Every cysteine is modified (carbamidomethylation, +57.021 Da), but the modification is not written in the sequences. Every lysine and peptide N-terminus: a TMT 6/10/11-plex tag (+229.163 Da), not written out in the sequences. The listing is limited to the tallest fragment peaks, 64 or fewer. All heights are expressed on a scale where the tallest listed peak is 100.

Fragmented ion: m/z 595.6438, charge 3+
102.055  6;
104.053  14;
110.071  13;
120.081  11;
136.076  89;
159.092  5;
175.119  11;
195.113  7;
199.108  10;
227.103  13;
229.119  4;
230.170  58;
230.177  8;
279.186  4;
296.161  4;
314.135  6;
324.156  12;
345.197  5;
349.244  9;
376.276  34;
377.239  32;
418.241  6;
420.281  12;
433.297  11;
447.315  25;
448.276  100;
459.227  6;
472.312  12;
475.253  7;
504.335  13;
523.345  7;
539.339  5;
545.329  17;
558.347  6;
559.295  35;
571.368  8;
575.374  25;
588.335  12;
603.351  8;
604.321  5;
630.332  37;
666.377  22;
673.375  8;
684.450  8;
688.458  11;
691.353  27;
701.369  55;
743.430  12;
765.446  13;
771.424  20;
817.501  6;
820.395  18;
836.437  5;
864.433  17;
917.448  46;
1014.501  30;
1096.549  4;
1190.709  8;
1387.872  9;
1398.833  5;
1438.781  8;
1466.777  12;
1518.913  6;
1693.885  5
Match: FAPPEPPESWSGVR
Estimated confidence: firm
Mods: only the fixed ones | Molecular formula: C80[13C]4H122N19[15N]O23 | Calculated mass: 1783.9096 Da | Explained intensity: 42% | Cleavages seen: 10 of 13 | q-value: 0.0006 | Protein match: Cocaine esterase (CES2, O00748) | Organism: Homo sapiens | Measured neutral mass: 1783.910 Da | Order not shown by the fragments: P4-E5, S11-V13
Annotation: immonium E at 102.055, immonium F at 120.081, immonium W at 159.092, y1 at 175.119, intact tag at 230.170, internal-PES at 314.135, internal-PPE at 324.156, a1 at 349.244, b1 at 377.239, y4 at 418.241, a2 at 420.281, b2 at 448.276, y8²⁺ at 459.227, b3 at 545.329, y5 at 604.321, y6 at 691.353, a5 at 743.430, b5 at 771.424, y7 at 820.395, y8 at 917.448, y9 at 1014.501

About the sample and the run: The biological material was derived from Homo sapiens. The sample: material: esophageal biopsy; multiplexed: Barrett's esophagus, paired adjacent normal and non-Barrett's control biopsies. The digesting enzyme was trypsin. Acquired on Q Exactive HF-X. These are deconvoluted peaks, so an ion of higher charge, the precursor included, can appear at its 1+ m/z.